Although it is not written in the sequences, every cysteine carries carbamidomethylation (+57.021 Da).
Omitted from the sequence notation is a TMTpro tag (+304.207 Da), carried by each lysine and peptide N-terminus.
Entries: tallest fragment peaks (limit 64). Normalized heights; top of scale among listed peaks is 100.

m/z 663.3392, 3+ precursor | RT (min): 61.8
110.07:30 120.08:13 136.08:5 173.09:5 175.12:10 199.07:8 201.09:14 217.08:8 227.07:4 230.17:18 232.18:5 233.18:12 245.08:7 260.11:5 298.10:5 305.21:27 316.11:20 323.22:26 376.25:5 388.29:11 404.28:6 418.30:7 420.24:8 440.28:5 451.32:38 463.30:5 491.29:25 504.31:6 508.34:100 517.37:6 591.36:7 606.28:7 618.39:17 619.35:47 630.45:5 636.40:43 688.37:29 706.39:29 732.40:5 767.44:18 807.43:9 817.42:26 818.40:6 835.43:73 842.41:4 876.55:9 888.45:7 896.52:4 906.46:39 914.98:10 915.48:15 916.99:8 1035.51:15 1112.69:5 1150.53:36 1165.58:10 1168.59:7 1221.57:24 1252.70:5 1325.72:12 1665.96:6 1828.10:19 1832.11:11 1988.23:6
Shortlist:
1. WQSEAEDAMQGK (99%)
Mods: only the fixed ones | Molecular formula: C73[13C]14H136N18[15N]4O28S | Mass error: -0.4 ppm | Intensity explained: 68% | Bond coverage: 11 of 11 | From protein: HECT domain E3 ubiquitin protein ligase 4 (Hectd4, A0A8I5ZZM0) | Species: Rattus norvegicus | Residues the ladder does not order: none
Assignments:
- 451.32: y1
- 508.34: y2
- 636.40: y3
- 767.44: y4
- 491.29: b1
- 619.35: b2
- 706.39: b3
- 835.43: b4
- 906.46: b5
- 1035.51: b6
- 1150.53: b7
- 1221.57: b8
- 618.39: y3-H2O
- 688.37: b3-H2O
- 817.42: b4-H2O
- 818.40: b4-NH3
- 888.45: b5-H2O
- 463.30: a1
- 591.36: a2
- 807.43: a4
- 173.09: int(EA-CO)
- 199.07: int(SE-H2O)
- 201.09: int(EA)
- 217.08: int(SE)
- 227.07: int(ED-H2O)
- 245.08: int(ED)
- 260.11: int(MQ)
- 298.10: int(AED-H2O)
- 316.11: int(AED)
- 305.21: intact tag

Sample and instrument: Taxonomy: Rattus norvegicus. The sample: material: hippocampus; time: aged (70 weeks old at start); tmt mix: ethanol gavage and water gavage rats; fraction: 20. The peptides result from digestion with trypsin. Measurements were performed with Q Exactive HF as the instrument.